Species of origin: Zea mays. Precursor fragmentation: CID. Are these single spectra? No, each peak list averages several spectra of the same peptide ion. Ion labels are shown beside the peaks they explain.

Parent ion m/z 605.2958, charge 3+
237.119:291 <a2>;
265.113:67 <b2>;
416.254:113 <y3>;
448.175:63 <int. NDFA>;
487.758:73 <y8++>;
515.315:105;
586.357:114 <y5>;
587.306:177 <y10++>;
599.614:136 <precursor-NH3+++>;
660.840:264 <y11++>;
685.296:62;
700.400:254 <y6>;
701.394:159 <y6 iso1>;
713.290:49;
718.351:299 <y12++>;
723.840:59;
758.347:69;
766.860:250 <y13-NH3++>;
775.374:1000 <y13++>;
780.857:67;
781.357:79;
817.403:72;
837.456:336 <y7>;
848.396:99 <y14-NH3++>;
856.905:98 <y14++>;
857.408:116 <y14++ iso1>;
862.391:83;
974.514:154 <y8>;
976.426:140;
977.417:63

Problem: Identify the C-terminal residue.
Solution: R, arginine.

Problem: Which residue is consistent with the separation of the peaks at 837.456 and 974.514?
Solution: The separation is 137.058, consistent with histidine (H) at residue mass 137.059.

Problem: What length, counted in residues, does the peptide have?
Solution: 15 residues in total.

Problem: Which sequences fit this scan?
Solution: TYNDFAQHHNAVLQR (confident, 99%)